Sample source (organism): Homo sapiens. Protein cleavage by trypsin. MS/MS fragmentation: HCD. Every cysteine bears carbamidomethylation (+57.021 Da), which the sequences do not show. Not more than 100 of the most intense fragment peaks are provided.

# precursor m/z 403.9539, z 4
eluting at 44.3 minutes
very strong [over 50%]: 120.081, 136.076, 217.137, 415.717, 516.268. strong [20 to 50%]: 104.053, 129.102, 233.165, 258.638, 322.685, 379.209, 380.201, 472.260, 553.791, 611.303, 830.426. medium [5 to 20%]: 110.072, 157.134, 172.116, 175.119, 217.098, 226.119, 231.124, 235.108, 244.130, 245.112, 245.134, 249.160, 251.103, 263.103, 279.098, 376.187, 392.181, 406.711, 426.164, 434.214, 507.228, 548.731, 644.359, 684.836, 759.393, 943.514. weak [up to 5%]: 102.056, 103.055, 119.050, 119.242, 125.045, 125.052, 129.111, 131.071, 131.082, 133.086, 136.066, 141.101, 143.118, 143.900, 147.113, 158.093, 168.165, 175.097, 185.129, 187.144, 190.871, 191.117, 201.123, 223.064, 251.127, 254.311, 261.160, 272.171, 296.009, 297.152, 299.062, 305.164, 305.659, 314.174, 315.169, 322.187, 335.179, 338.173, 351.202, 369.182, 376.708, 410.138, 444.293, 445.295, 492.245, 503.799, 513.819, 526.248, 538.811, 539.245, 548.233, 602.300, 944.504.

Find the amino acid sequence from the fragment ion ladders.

The precursor sits at m/z 403.9539 with charge 4+, so the neutral mass is 1611.786 Da.

With water plus a proton (19.018) as the starting point, the y ladder from the C-terminus reads:
y1 175.119: +156.101 = R
y2 322.187: +147.068 = F
y3 379.209: +57.022 = G
y4 516.268: +137.059 = H
y5 644.359: +128.091 = K
y6 759.393: +115.034 = D
y7 830.426: +71.033 = A
y8 943.514: +113.088 = L/I
From: last y ion; to: whole peptide (MH+); difference: 669.28 = a gap, left open

b series, read from the N-terminus, beginning at a proton (1.007):
b2 245.134: +244.127 = tentatively F + P, or L/I + M, order unknown
b4 507.228: +262.094 = tentatively D + F, or M + M, order unknown

The complement of y 943.514 lies 163.06 from b 507.228: Y

That gives (244.127 Da)(262.094 Da)YLADKHGFR; these steps do not settle the rest. Read L as L or I.

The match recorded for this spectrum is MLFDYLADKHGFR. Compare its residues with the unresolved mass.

244.127 Da is ML, whose residues add up to 244.125.
262.094 Da is FD, whose residues add up to 262.095.
Calculated mass 1611.787 Da; observed 1611.786 Da.

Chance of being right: 0.99
Peak assignments: 175.119 (y(1)), 322.187 (y(2)), 379.209 (y(3)), 516.268 (y(4)), 258.638 (y(4)^2), 644.359 (y(5)), 322.685 (y(5)^2), 759.393 (y(6)), 380.201 (y(6)^2), 830.426 (y(7)), 415.717 (y(7)^2), 943.514 (y(8)), 472.260 (y(8)^2), 553.791 (y(9)^2), 611.303 (y(10)^2), 684.836 (y(11)^2), 245.134 (b(2)), 507.228 (b(4)), 158.093 (y(1)-NH3), 305.164 (y(2)-NH3), 314.174 (y(5)-NH3^2), 406.711 (y(7)-H2O^2), 602.300 (y(10)-H2O^2), 217.137 (a(2)), 157.134 (int LA-CO), 185.129 (int LA), 233.165 (int LF-CO), 235.108 (int FD-CO), 244.130 (int DK), 251.103 (int DY-CO), 261.160 (int LF), 263.103 (int FD), 279.098 (int DY), 315.169 (int ADK), 376.187 (int LFD), 392.181 (int DYL), 426.164 (int FDY), 104.053 (M immonium), 110.072 (H immonium), 120.081 (F immonium), 136.076 (Y immonium)